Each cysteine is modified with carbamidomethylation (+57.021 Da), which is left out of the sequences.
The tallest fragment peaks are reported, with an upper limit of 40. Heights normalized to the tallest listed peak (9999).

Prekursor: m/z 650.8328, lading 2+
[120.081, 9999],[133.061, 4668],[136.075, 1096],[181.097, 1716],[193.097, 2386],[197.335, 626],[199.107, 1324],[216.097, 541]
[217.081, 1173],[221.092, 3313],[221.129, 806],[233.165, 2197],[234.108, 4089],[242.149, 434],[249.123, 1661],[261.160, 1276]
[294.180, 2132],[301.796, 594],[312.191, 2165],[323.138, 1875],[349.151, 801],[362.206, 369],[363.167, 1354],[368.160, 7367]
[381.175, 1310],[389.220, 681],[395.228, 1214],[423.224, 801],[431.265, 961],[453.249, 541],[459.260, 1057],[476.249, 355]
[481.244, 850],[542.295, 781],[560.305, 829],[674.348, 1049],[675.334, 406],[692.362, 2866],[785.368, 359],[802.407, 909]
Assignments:
120.081: F immonium
133.061: y1
136.075: Y immonium
181.097: int. PT-H2O
193.097: a2
199.107: int. PT
216.097: y2-H2O
217.081: y2-NH3
221.092: b2
221.129: int. FT-CO
233.165: int. FI-CO
234.108: y2
242.149: int. IQ
249.123: int. FT
261.160: int. FI
294.180: int. PTI-H2O
312.191: int. PTI
362.206: int. TIF
363.167: y3-H2O
368.160: b3
381.175: y3
389.220: int. FIQ
453.249: a4
459.260: int. PTIF
476.249: y4-H2O
481.244: b4
560.305: int. PTIFT
674.348: y6-H2O
675.334: y6-NH3
692.362: y6
802.407: y7-H2O
Potential peptides: {"GYFIQPTIFTN": "99%"}
Modifications: none | Formula: C63H89N13O17 | Calculated mass: 1299.6499 Da | Error: +0.9 ppm | Intensity explained: 88% | Bonds covered: 7 of 10 | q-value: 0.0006 | Protein's organism: Sordaria macrospora | Measured neutral mass: 1299.651 Da | Peptide ends: one end was not made by the enzyme

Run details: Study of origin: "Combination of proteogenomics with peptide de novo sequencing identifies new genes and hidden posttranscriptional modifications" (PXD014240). Derived from Sordaria macrospora. Recorded for this sample: strain: R19027 (wild type); genotype: wild type; genome: PRJNA391581; material: mycelium; time: 7 days; medium: BMM liquid medium; method: trypsin digestion, pH 8. Protease for the digest: trypsin.